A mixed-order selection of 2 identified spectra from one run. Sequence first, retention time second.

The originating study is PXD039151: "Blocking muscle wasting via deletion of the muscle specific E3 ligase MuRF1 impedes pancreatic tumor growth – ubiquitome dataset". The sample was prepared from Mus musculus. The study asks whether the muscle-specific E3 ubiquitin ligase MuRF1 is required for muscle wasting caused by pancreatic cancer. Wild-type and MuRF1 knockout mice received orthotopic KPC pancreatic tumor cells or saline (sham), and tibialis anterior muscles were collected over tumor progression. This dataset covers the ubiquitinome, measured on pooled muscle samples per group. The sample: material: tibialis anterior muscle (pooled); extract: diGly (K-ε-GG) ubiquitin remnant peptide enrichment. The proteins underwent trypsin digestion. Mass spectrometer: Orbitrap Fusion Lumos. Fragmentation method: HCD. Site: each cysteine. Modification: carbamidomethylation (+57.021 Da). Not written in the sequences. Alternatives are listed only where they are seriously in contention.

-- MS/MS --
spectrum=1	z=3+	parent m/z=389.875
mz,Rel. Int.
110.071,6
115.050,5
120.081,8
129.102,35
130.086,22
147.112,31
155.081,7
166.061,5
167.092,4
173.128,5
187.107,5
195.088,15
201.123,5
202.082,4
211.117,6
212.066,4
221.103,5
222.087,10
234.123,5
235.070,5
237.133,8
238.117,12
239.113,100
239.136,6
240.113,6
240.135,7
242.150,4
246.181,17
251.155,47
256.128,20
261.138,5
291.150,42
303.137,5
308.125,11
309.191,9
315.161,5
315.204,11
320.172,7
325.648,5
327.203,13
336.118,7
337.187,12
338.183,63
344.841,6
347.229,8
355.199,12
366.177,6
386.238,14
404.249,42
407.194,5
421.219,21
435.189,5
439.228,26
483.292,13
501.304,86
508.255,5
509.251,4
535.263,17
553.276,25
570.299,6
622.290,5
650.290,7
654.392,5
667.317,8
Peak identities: 110.071 (imm H) | 129.102 (y1-H2O) | 130.086 (y1-NH3) | 147.112 (y1) | 155.081 (internal-PG) | 173.128 (internal-VT-CO) | 201.123 (internal-VT) | 211.117 (a2) | 221.103 (b2-H2O) | 237.133 (internal-HV) | 238.117 (internal-PGT-H2O) | 239.113 (b2) | 242.150 (y5-H2O^2) | 246.181 (y2) | 251.155 (y5^2) | 256.128 (internal-PGT) | 320.172 (b3-H2O) | 325.648 (b6-NH3^2) | 338.183 (b3) | 347.229 (y3) | 355.199 (internal-PGTV) | 386.238 (y4-H2O) | 404.249 (y4) | 421.219 (b4-H2O) | 439.228 (b4) | 483.292 (y5-H2O) | 501.304 (y5) | 535.263 (b5-H2O) | 553.276 (b5) | 650.290 (b6-NH3) | 667.317 (b6)
Matches:
1. THVTNNPGTVK - 0.99
Retention time: 20.0 min

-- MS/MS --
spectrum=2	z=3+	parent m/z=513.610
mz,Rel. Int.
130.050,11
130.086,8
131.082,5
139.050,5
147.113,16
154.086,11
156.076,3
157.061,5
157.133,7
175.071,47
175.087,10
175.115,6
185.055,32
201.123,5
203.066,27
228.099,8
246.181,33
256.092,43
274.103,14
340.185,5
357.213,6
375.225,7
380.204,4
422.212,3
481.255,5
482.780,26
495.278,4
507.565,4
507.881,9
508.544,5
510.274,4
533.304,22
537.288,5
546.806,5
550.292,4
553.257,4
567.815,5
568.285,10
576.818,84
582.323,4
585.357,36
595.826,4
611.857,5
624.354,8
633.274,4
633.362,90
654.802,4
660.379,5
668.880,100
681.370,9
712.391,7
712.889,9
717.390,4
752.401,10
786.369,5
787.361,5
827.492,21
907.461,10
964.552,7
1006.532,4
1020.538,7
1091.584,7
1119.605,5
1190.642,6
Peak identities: 130.086 (y1-NH3) | 147.113 (y1) | 175.071 (a2) | 185.055 (b2-H2O) | 201.123 (internal-LS) | 203.066 (b2) | 246.181 (y2) | 256.092 (b3-H2O) | 274.103 (b3) | 340.185 (internal-PIE) | 357.213 (y3-H2O) | 375.225 (y3) | 380.204 (internal-HK[+114.0429]) | 482.780 (y7^2) | 533.304 (y8^2) | 567.815 (y9-H2O^2) | 568.285 (internal-STHK[+114.0429]) | 576.818 (y9^2) | 582.323 (internal-K[+114.0429]PIE) | 585.357 (y5) | 624.354 (y10-H2O^2) | 633.362 (y10^2) | 668.880 (y11^2) | 712.391 (y12^2) | 712.889 (y12^2+i) | 827.492 (y6) | 964.552 (y7)
Matches:
1. DSALSTHK[+114.0429]PIEVK - 0.99
Retention time: 36.2 min